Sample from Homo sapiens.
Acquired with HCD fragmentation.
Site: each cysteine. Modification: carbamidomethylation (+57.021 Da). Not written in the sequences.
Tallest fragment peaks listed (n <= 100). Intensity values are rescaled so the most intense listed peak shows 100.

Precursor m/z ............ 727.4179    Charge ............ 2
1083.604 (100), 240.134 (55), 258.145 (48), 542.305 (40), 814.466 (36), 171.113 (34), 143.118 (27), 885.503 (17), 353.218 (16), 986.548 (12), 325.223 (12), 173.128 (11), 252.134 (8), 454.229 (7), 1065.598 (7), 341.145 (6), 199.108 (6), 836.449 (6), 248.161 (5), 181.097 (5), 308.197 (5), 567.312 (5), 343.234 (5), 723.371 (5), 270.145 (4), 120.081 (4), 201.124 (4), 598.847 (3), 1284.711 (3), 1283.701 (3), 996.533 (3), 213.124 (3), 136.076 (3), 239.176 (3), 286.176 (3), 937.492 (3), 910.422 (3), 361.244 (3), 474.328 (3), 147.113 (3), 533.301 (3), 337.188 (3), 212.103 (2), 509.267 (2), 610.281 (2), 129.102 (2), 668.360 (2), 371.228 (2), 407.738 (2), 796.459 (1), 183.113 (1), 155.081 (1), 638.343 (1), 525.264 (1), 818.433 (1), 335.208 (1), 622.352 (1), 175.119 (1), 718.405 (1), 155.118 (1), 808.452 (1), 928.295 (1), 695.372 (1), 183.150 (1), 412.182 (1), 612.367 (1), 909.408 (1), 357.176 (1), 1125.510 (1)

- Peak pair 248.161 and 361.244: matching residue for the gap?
  Peak-to-peak difference 113.083; matches leucine or isoleucine (L/I), residue mass 113.084.

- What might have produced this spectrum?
  GISLPTAPNELLTK [99%]

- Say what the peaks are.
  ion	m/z
y1-H2O	129.102
a2	143.118
y1	147.113
b2	171.113
int IS-CO	173.128
int PT-H2O	181.097
int IS-H2O	183.113
int PT	199.108
int IS	201.124
int PN	212.103
b3-H2O	240.134
y2	248.161
int PTA-H2O	252.134
b3	258.145
int PTA	270.145
int PNE	341.145
y3-H2O	343.234
b4-H2O	353.218
int NEL	357.176
y3	361.244
b4	371.228
y7++	407.738
int APNE	412.182
int PNEL	454.229
y4	474.328
y10-H2O++	533.301
y10++	542.305
int PNELL	567.312
y11++	598.847
int PTAPNE	610.281
b7-H2O	622.352
int PNELLT	668.360
prec-H2O++	718.405
y7-H2O	796.459
y7	814.466
y8	885.503
y9	986.548
y10-H2O	1065.598
y10	1083.604

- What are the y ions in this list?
  y1, y2, y3, y4, y7, y8, y9, y10 and y11.

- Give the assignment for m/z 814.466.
  mz=814.466; ion=y7; description=the last 7 residues (PNELLTK), charge 1+

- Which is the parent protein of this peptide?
  Retinol dehydrogenase 16 (RDH16, O75452), residues 114 to 127.